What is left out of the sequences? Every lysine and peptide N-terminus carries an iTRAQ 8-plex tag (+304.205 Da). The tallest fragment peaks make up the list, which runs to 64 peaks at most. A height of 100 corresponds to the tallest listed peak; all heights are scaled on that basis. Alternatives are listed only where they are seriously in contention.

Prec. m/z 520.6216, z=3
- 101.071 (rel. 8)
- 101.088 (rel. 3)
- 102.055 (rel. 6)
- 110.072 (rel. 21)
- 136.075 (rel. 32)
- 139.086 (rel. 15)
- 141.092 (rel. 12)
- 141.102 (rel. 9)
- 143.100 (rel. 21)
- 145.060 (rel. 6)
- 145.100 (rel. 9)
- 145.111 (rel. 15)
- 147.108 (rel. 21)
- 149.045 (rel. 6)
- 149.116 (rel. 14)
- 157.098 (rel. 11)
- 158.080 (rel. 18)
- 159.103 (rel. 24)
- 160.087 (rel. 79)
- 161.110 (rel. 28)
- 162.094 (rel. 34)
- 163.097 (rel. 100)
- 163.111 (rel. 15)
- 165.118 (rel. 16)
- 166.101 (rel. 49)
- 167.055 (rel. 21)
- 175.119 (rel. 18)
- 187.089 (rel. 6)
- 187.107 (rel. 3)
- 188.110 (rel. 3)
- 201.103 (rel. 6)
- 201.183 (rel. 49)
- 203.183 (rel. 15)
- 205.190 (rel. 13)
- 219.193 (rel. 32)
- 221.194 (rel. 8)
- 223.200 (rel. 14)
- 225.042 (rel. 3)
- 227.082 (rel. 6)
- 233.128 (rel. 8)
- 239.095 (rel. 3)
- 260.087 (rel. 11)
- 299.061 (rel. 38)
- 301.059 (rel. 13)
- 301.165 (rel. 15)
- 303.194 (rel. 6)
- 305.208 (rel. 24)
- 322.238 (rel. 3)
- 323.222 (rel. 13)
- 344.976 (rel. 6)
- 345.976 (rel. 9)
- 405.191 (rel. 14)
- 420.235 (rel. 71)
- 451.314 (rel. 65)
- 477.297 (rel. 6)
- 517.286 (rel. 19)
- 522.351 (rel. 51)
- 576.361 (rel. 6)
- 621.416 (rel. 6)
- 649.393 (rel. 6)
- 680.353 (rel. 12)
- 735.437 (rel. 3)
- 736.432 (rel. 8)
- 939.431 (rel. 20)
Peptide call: DPYSGDVAK
Probability correct: 0.99
Modified residues: only the fixed ones | Bonds covered: 6 of 8 | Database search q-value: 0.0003 | Organism: Acanthochromis polyacanthus | Precursor neutral mass: 1558.843 Da | Order taken from the database: S4-D6
Labelled peaks:
- 101.071 (rel. 8) ?
- 101.088 (rel. 3) ?
- 102.055 (rel. 6) ?
- 110.072 (rel. 21) ?
- 136.075 (rel. 32) immonium Y
- 139.086 (rel. 15) ?
- 141.092 (rel. 12) ?
- 141.102 (rel. 9) ?
- 143.100 (rel. 21) ?
- 145.060 (rel. 6) ?
- 145.100 (rel. 9) ?
- 145.111 (rel. 15) ?
- 147.108 (rel. 21) ?
- 149.045 (rel. 6) ?
- 149.116 (rel. 14) ?
- 157.098 (rel. 11) ?
- 158.080 (rel. 18) ?
- 159.103 (rel. 24) ?
- 160.087 (rel. 79) ?
- 161.110 (rel. 28) ?
- 162.094 (rel. 34) ?
- 163.097 (rel. 100) ?
- 163.111 (rel. 15) ?
- 165.118 (rel. 16) ?
- 166.101 (rel. 49) ?
- 167.055 (rel. 21) ?
- 175.119 (rel. 18) ?
- 187.089 (rel. 6) ?
- 187.107 (rel. 3) ?
- 188.110 (rel. 3) ?
- 201.103 (rel. 6) ?
- 201.183 (rel. 49) ?
- 203.183 (rel. 15) ?
- 205.190 (rel. 13) ?
- 219.193 (rel. 32) ?
- 221.194 (rel. 8) ?
- 223.200 (rel. 14) ?
- 225.042 (rel. 3) ?
- 227.082 (rel. 6) ?
- 233.128 (rel. 8) ?
- 239.095 (rel. 3) ?
- 260.087 (rel. 11) int SGD
- 299.061 (rel. 38) ?
- 301.059 (rel. 13) ?
- 301.165 (rel. 15) ?
- 303.194 (rel. 6) ?
- 305.208 (rel. 24) intact tag
- 322.238 (rel. 3) ?
- 323.222 (rel. 13) ?
- 344.976 (rel. 6) ?
- 345.976 (rel. 9) ?
- 405.191 (rel. 14) ?
- 420.235 (rel. 71) b1
- 451.314 (rel. 65) y1
- 477.297 (rel. 6) ?
- 517.286 (rel. 19) b2
- 522.351 (rel. 51) y2
- 576.361 (rel. 6) ?
- 621.416 (rel. 6) y3
- 649.393 (rel. 6) ?
- 680.353 (rel. 12) b3
- 735.437 (rel. 3) ?
- 736.432 (rel. 8) ?
- 939.431 (rel. 20) b6

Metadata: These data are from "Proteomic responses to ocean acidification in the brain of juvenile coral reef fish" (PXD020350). The biological material was derived from Acanthochromis polyacanthus. Experimental condition: material: whole brain; time: juvenile, 5 weeks old; extract: protein, tryptic peptides, SCX fractionated; mixed channels: control and elevated CO2 (short-term, long-term, inter-generational) for sensitive and tolerant parental phenotypes. Digest: trypsin. Measured on Q Exactive HF.